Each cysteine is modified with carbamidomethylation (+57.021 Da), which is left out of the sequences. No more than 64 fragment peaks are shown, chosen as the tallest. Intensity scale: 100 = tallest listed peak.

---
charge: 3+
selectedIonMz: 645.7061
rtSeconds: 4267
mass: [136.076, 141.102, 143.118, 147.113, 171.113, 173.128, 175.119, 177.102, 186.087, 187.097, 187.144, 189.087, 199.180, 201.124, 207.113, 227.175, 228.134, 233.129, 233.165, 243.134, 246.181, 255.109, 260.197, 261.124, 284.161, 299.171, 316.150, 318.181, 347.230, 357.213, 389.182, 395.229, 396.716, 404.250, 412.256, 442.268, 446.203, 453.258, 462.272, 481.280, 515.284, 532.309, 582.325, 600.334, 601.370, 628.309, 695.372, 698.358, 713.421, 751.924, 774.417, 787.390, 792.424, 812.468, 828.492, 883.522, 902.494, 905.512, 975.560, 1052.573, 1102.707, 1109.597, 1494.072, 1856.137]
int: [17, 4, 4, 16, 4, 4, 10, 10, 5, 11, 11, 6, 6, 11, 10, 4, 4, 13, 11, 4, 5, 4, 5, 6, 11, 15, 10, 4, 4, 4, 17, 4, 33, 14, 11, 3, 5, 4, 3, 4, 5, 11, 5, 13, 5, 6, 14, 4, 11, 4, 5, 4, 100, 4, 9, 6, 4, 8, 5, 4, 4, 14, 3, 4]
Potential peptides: {"TSLINALLGFLPYQGSIK": "confident"}
Modified residues: none | Precursor error: +4.5 ppm | Backbone bonds with an ion: 13 of 17 | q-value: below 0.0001 | Protein: Transport ATP-binding protein CydD (cydD, B6ENM8) | Taxon: Aliivibrio salmonicida | Stretches of unproven order: T1-S2, L3-A6
Assigned peaks: 792.424 y7; 396.716 y7 2+; 389.182 int. PYQ; 136.076 imm(Y); 147.113 y1; 299.171 int. INA; 404.250 y4; 1109.597 y10; 695.372 y6; 600.334 b6; 233.129 int. PY-CO; 532.309 y5; 201.124 int. SL; 412.256 int. LINA; 713.421 b7; 284.161 b3-H2O; 905.512 y8; 261.124 int. PY; 189.087 b2; 199.180 int. LI-CO; 883.522 b9; 186.087 int. NA; 515.284 y5-NH3; 260.197 y2; 582.325 b6-H2O; 774.417 y7-H2O; 446.203 int. PYQG; 453.258 y8 2+; 143.118 int. LG-CO; 173.128 int. SL-CO; 347.230 y3; 227.175 int. LI; 171.113 int. LG; 318.181 int. LGF; 751.924 y14-H2O 2+; 1052.573 y9; 228.134 int. IN

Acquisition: Source species: Aliivibrio salmonicida LFI1238. Experimental condition: strain: LFI1238; medium: minimal medium with 1% beta-chitin as sole carbon source; time: mid-exponential phase. Proteins were digested with trypsin. Instrument and fragmentation method: Q Exactive, HCD.